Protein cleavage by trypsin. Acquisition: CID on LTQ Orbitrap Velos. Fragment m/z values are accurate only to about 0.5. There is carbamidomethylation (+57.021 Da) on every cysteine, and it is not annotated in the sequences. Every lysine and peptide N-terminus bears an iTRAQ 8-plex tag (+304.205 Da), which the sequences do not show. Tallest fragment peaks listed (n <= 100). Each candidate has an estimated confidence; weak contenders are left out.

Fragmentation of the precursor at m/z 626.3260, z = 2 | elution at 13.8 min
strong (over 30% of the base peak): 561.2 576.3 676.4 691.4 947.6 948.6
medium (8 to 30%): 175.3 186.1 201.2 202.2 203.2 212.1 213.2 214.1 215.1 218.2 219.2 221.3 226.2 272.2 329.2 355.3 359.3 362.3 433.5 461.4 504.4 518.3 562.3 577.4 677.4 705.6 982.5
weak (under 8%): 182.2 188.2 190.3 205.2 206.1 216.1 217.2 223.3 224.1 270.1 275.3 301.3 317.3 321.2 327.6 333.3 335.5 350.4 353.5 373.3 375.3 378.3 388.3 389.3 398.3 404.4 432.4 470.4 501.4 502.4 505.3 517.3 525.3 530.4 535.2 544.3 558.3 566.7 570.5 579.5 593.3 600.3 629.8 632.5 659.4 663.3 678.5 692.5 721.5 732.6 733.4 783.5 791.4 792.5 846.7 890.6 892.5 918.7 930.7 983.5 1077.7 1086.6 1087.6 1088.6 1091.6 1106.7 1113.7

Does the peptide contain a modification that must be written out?
No reportable modification.

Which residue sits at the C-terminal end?
Arginine (R)

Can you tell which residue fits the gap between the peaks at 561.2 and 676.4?
Taking the difference yields 115.2, in agreement with aspartate (D), residue mass 115.0.

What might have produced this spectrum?
- GVDDGSLER	high

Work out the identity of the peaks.
175.3 = y1, 272.2 = y5-H2O(2+), 362.3 = b1, 433.5 = a2, 461.4 = b2, 504.4 = y4, 544.3 = y5-NH3, 561.2 = y5, 562.3 = y5+i, 576.3 = b3, 577.4 = b3+i, 659.4 = y6-NH3, 676.4 = y6, 691.4 = b4, 692.5 = b4+i, 791.4 = y7, 792.5 = y7+i, 1077.7 = b8

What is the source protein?
DENN domain containing 5B (Dennd5b, A0A8I5ZYN4, Rattus norvegicus), residues 1070 to 1078 (shared; other genes: 1).

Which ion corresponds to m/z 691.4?
The peak at m/z 691.4 is b4: the first 4 residues (GVDD), charge 1+.

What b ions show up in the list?
b1, b2, b3, b4 and b8.

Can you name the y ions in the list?
y1, y4, y5, y6 and y7.